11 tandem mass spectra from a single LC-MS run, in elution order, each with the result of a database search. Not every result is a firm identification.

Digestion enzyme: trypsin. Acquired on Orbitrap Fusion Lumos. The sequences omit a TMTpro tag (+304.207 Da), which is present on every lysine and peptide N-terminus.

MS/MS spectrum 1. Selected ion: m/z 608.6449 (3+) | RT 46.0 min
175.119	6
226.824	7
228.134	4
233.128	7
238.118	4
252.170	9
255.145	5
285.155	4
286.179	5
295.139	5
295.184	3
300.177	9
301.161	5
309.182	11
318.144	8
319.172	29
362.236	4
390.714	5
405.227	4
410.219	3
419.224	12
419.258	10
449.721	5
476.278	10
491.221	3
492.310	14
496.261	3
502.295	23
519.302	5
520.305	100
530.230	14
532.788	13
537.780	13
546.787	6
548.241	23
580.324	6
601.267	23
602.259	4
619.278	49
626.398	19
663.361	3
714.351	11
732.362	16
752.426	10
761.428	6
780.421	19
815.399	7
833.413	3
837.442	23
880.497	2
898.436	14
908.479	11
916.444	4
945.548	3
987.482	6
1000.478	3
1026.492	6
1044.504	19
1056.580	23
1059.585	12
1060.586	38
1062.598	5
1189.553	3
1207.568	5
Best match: GGTPYGAT(-18.01)TIAGGDGSR (confidence 80%); alternatively GGTPYGATT(-18.01)IAGGDGSR (confidence 5%)
The site of the modification is ambiguous.
Peak assignments under the best match:
175.119	y1
301.161	y3-H2O
318.144	int PYG
319.172	y3
362.236	b1
419.258	b2
449.721	y10-H2O²⁺
491.221	y5
492.310	a3
502.295	b3-H2O
520.305	b3
530.230	y6-H2O
548.241	y6
601.267	y7-H2O
619.278	y7
714.351	y8-H2O
732.362	y8
752.426	a5
780.421	b5
815.399	y9-H2O
833.413	y9
837.442	b6
898.436	y10-H2O
908.479	b7
916.444	y10
987.482	y11
1026.492	y12-H2O
1044.504	y12
1189.553	y13-H2O
1207.568	y13

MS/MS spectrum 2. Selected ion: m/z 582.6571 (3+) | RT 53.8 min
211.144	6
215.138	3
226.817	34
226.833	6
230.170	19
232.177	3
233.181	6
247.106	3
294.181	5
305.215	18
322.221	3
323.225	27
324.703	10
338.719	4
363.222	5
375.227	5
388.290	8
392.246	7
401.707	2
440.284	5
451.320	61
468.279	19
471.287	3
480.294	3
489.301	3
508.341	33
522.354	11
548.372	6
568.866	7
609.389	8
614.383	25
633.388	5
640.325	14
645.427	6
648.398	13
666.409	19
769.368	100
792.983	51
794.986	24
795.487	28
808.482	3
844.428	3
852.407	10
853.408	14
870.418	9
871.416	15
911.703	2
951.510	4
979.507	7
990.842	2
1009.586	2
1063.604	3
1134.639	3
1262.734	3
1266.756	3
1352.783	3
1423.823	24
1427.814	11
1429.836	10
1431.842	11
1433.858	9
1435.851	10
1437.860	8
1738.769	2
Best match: YN(+0.98)GEPLTGTGK (confidence 95%)
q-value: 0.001; Residues the ladder does not order: N2-G3, P5-L6
Peak assignments:
305.215	intact tag
324.703	y4-H2O²⁺
375.227	y5-H2O²⁺
440.284	a1
451.320	y1
468.279	b1
480.294	y7-H2O²⁺
489.301	y7²⁺
508.341	y2
609.389	y3
640.325	b3
648.398	y4-H2O
666.409	y4
769.368	b4
951.510	a6
979.507	b6

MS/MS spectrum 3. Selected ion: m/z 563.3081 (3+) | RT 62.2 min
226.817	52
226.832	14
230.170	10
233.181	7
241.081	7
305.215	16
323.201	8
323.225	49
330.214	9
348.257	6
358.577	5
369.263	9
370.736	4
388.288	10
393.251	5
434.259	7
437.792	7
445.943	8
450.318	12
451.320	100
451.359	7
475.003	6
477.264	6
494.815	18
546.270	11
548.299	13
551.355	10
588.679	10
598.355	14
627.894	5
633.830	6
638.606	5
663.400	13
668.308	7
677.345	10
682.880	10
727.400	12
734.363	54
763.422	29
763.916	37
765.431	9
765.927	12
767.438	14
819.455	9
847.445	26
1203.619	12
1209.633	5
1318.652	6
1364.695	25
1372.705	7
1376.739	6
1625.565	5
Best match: DGAEGLLEM(+15.99)K with an M+1 precursor (confidence 90%)
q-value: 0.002; Residues the ladder does not order: D1-G2
Peak assignments:
305.215	intact tag
451.320	y1
477.264	b2
548.299	b3
598.355	y2
663.400	y3-CH4SO
677.345	b4
727.400	y3
734.363	b5
819.455	a6
847.445	b6

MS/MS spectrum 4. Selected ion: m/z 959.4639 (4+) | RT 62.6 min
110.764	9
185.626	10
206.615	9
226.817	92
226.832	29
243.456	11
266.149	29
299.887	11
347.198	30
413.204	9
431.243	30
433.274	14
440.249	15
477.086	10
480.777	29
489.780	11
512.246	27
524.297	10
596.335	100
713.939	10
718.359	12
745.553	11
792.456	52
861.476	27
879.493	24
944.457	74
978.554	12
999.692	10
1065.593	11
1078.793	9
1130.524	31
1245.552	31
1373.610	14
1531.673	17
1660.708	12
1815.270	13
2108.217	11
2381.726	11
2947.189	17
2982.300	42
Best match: AGYPVSVSSGATPAASNAPSVESAQNGEPEQGNMLR (confidence 90%)
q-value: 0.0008; Residues the ladder does not order: A1-G2, P4-V5, S9-N26, G27-E28, P29-E30, Q31-R36
Peak assignments:
413.204	int PSVE
433.274	b2
512.246	int PAASNA
596.335	b3
718.359	y6
792.456	b5
861.476	b6-H2O
879.493	b6
944.457	y8
978.554	b7
1065.593	b8
1130.524	y10

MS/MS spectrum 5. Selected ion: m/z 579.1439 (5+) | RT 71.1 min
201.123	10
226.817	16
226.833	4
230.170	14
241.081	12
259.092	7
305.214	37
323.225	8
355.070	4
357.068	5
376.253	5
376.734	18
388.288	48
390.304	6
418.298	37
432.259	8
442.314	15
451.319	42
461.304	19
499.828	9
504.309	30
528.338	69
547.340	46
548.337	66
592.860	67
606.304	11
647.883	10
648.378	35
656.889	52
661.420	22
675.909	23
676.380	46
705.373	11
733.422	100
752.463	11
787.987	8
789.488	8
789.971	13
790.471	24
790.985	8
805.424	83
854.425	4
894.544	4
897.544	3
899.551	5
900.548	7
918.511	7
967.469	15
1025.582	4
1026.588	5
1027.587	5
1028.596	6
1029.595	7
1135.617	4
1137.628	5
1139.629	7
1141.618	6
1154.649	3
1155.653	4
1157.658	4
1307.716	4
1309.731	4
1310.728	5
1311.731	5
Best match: LEEEIKDLQEGDKK with an M+1 precursor (confidence 99%)
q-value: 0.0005; Residues the ladder does not order: none
Peak assignments:
241.081	int EE-H2O
259.092	int EE
305.214	intact tag
390.304	a1
418.298	b1
442.314	y2²⁺
451.319	y1
499.828	y3²⁺
528.338	y4²⁺
547.340	b2
548.337	int KD
592.860	y5²⁺
647.883	y6-H2O²⁺
656.889	y6²⁺
661.420	int IKD
675.909	b6²⁺
676.380	b3
733.422	b7²⁺
789.971	b8²⁺
790.471	b8²⁺ iso1
805.424	b4
918.511	b5

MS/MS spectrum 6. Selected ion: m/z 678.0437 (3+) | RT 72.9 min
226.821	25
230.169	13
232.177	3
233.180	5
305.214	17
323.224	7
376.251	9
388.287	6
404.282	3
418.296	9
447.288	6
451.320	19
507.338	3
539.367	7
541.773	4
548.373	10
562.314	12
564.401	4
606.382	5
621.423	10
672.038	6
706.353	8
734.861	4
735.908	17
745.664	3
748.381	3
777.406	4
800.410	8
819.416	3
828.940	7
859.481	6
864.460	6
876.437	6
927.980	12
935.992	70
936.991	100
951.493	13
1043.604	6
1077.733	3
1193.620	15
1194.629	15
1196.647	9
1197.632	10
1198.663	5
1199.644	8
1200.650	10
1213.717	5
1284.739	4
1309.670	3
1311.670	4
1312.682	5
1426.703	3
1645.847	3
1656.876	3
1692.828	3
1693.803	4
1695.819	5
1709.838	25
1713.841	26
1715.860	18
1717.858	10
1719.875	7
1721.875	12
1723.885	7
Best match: AADDAAGLAISEGLK and a sodium ion in place of a proton (+21.982 Da), position not fixed by the fragments (confidence 90%)
Peak assignments:
305.214	intact tag
376.251	b1
447.288	b2
451.320	y1
562.314	b3
564.401	y2
621.423	y3
672.038	precursor-H2O³⁺
735.908	y12²⁺
748.381	b5
819.416	b6
828.940	y14²⁺
859.481	y5
876.437	b7
1043.604	y7
1213.717	y9
1284.739	y10
1656.876	y14

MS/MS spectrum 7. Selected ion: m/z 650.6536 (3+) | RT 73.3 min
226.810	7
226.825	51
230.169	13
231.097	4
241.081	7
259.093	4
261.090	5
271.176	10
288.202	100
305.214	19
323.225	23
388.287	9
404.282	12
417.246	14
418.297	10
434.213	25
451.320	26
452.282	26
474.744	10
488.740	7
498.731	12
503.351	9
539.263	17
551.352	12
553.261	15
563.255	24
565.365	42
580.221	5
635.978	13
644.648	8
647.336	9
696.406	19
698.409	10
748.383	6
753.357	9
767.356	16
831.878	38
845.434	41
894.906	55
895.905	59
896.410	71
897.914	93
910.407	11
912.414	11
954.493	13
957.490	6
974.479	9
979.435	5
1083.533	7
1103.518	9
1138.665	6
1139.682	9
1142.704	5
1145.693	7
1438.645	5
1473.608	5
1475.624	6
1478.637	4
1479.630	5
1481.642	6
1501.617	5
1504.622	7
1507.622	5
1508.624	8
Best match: FLMEEEPTTEEIR and a sodium ion in place of a proton (+21.982 Da), position not fixed by the fragments (confidence 90%)
Peak assignments:
271.176	y2-NH3
288.202	y2
305.214	intact tag
417.246	y3
452.282	b1
498.731	y8²⁺
563.255	y9²⁺
565.365	b2
644.648	precursor-H2O³⁺
647.336	y5
696.406	b3
748.383	y6
845.434	y7
954.493	b5
979.435	y8-NH3
1481.642	y12-NH3

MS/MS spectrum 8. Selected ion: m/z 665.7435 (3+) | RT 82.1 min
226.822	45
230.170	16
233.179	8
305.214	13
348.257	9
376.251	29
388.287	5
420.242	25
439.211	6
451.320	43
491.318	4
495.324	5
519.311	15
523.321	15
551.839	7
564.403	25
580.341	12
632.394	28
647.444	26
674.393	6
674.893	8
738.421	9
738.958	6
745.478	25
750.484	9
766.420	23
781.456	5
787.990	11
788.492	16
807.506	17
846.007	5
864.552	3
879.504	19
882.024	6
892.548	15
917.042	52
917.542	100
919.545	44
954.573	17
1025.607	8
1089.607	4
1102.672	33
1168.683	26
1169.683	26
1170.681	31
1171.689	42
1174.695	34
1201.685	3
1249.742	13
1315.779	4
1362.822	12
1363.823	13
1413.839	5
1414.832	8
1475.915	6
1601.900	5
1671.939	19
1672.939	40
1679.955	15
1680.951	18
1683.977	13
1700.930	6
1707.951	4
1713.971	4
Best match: DVILFPAMRPVK with an M+1 precursor (confidence 99%)
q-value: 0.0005; Residues the ladder does not order: P6-R9, P10-V11
Peak assignments:
305.214	intact tag
420.242	b1
451.320	y1
491.318	a2
519.311	b2
551.839	y7²⁺
632.394	b3
647.444	y3
674.393	b9²⁺
674.893	b9²⁺ iso1
745.478	b4
787.990	y11²⁺
788.492	y11²⁺ iso1
864.552	a5
892.548	b5
1102.672	y7
1249.742	y8
1362.822	y9
1363.823	y9 iso1
1475.915	y10

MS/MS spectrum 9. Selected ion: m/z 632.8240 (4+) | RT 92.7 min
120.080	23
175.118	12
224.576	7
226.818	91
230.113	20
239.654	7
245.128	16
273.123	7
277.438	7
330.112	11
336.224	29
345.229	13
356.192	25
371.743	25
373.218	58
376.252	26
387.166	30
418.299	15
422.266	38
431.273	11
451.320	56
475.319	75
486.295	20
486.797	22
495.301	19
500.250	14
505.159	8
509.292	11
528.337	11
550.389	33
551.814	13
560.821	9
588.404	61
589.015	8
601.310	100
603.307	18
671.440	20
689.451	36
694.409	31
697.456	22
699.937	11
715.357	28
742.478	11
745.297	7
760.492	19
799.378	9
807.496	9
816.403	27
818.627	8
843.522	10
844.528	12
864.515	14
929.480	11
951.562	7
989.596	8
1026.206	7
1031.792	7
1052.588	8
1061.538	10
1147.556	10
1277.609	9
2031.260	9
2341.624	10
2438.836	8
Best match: AVITATQMMESMITNPMPTR with an M+1 precursor (confidence 99%)
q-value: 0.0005; Residues the ladder does not order: T6-Q7, M8-E10, S11-M12, P16-M17, P18-T19
Peak assignments:
175.118	y1
230.113	int TQ
356.192	y3-NH3
373.218	y3
376.252	b1
475.319	b2
588.404	b3
601.310	y5
671.440	b4-H2O
689.451	b4
715.357	y6
742.478	b5-H2O
760.492	b5
799.378	y7-NH3
816.403	y7
843.522	b6-H2O
844.528	b6-H2O iso1
929.480	y8
989.596	b7
1147.556	y10

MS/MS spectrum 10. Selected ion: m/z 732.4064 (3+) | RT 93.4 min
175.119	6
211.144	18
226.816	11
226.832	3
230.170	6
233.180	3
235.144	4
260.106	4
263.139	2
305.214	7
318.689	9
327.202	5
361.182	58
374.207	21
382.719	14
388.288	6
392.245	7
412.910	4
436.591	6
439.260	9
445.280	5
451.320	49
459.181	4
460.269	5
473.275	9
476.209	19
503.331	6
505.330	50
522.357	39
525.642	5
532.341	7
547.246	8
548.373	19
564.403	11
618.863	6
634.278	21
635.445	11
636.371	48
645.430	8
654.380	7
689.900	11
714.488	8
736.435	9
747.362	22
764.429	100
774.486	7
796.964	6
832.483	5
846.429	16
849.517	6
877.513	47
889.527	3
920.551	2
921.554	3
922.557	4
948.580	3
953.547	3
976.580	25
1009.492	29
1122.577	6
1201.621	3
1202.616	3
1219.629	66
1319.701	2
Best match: SLMQLVPIYVLSAN(+0.98)GER (confidence 99%)
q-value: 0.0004; Residues the ladder does not order: G15-E16
Peak assignments:
175.119	y1
211.144	int PI
235.144	int YV-CO
260.106	int MQ
263.139	int YV
305.214	intact tag
361.182	y3
374.207	int PIY
392.245	b1
459.181	y4-NH3
473.275	int VPIY
476.209	y4
505.330	b2
547.246	y5
634.278	y6
636.371	b3
736.435	a4
747.362	y7
764.429	b4
846.429	y8
849.517	a5
877.513	b5
948.580	a6
976.580	b6
1009.492	y9
1122.577	y10
1201.621	y11-H2O
1202.616	y11-H2O iso1
1219.629	y11

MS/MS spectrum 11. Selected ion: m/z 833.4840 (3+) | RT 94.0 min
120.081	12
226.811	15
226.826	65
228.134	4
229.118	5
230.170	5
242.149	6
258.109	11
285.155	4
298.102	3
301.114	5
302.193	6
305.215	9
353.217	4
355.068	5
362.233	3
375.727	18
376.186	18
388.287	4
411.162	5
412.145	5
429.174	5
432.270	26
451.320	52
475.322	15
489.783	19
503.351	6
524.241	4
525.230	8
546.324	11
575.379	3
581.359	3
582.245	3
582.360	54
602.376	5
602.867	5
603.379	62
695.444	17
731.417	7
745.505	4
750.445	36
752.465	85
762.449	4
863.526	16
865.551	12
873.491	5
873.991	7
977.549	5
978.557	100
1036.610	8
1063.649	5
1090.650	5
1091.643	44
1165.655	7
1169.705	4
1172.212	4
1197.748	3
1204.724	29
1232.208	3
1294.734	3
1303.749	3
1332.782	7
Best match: GLQFLDLIQEGNIGLMK with an M+1 precursor (confidence 99%)
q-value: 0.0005; Residues the ladder does not order: G11-N12
Peak assignments:
120.081	imm. F
228.134	int NI
229.118	int LD
242.149	int LQ
258.109	int QE
285.155	int GNI
301.114	int EGN
305.215	intact tag
362.233	b1
376.186	int FLD
429.174	int QEGN
451.320	y1
475.322	b2
575.379	a3
582.360	y2
603.379	b3
695.444	y3
750.445	b4
752.465	y4
863.526	b5
865.551	y5
978.557	b6
1036.610	y7
1063.649	a7
1091.643	b7
1165.655	y8
1204.724	b8
1332.782	b9